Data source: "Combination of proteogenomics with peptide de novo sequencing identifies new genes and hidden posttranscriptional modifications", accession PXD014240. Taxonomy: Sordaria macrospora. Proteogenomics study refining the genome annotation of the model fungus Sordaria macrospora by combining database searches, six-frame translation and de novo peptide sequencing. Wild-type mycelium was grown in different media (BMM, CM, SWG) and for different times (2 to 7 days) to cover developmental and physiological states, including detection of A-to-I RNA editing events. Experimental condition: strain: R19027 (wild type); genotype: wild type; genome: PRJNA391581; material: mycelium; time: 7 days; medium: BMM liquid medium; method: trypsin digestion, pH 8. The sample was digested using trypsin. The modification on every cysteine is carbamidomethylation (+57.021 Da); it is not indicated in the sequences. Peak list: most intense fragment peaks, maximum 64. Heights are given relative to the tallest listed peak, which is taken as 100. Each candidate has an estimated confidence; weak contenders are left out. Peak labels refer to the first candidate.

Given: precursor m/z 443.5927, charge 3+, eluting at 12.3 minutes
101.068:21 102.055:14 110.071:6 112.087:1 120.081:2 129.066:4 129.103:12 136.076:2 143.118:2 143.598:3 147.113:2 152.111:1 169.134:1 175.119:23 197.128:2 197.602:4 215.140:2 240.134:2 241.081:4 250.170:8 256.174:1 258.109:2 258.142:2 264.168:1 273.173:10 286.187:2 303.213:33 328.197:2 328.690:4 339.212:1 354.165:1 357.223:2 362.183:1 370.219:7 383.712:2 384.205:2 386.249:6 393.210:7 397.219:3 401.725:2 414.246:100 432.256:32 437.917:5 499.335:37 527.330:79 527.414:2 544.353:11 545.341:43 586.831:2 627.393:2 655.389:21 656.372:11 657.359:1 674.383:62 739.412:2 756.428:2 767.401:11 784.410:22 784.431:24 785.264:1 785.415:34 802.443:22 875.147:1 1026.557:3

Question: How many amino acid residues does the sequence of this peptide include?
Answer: The peptide is 11 residues long.

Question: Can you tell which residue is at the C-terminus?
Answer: R, that is, arginine.

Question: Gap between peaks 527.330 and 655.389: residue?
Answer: Gap of 128.059 observed, consistent with residue mass 128.059 for glutamine (Q).

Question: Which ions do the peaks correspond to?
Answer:
* 175.119 = y1+ +R
* 303.213 = y2+ +K
* 152.111 = y2++
* 432.256 = y3+ +E
* 545.341 = y4+ +L
* 273.173 = y4++
* 674.383 = y5+ +E
* 802.443 = y6+ +Q
* 401.725 = y6++
* 586.831 = y10++
* 256.174 = b2+ +RV
* 357.223 = b3+ +T
* 414.246 = b4+ +G
* 527.330 = b5+ +I
* 264.168 = b5++
* 655.389 = b6+ +Q
* 328.197 = b6++
* 784.431 = b7+ +E
* 1026.557 = b9+ +LE
* 286.187 = y2-NH3+
* 143.598 = y2-NH3++
* 656.372 = y5-H2O+
* 657.359 = y5-NH3+
* 328.690 = y5-H2O++
* 785.415 = y6-NH3+
* 393.210 = y6-NH3++
* 120.081 = b2-NH3++
* 339.212 = b3-H2O+
* 397.219 = b4-NH3+
* 767.401 = b7-NH3+
* 383.712 = b7-H2O++
* 384.205 = b7-NH3++
* 386.249 = a4+
* 499.335 = a5+
* 627.393 = a6+
* 437.917 = parent-NH3+++
* 258.109 = int QE
* 102.055 = imm E
* 112.087 = imm R-NH3

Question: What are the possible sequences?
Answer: RVTGIQELEKR
Assignment confidence: secure, 99%